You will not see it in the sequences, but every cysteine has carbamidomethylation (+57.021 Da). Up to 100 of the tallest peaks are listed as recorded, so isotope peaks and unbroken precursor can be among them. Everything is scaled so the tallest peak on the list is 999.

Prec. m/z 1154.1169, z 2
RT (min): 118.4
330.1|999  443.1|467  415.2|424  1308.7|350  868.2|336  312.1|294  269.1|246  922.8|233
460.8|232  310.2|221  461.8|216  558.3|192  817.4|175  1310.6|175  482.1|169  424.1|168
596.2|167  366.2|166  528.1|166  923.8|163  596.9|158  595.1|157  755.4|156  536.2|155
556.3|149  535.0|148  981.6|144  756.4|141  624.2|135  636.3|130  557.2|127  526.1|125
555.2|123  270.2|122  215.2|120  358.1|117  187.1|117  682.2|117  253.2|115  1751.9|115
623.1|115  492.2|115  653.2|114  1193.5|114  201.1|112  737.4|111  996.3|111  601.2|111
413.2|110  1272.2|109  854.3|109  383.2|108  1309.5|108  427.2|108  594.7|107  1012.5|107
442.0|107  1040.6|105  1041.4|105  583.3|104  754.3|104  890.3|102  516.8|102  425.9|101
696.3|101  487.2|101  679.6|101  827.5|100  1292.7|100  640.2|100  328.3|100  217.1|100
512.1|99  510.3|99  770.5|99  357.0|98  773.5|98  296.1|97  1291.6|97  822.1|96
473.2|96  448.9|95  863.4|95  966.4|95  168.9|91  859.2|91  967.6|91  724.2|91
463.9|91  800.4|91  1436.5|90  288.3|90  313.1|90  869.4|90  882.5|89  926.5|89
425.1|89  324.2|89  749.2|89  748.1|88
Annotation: 269.1 y2, 383.2 y3, 482.1 y4, 595.1 y5, 755.4 y6, 868.2 y7, 981.6 y8, 1308.7 y11, 1751.9 y15, 215.2 b2, 330.1 b3, 443.1 b4, 556.3 b5, 737.4 y6-18, 1193.5 y10-18, 312.1 b3-18, 754.3 b7-18, 187.1 a2, 415.2 a4, 869.4 y7 13C
Interpretation: ITDLITDLNPETILCLVNHI
Confidence in the match: 0.99
Lower-ranked matches: n/a
Calculated monoisotopic mass: 2306.2192 Da | Matched intensity: 34% | Backbone bonds with an ion: 12 of 19 | Cleavage: one end was not made by the enzyme | Stretches of unproven order: I1-T2, T6-N9, P10-T12, H19-I20

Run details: Protease used: trypsin. Tandem mass spectra were obtained by HCD. Fragments were measured at unit resolution, so match them within 0.5 m/z.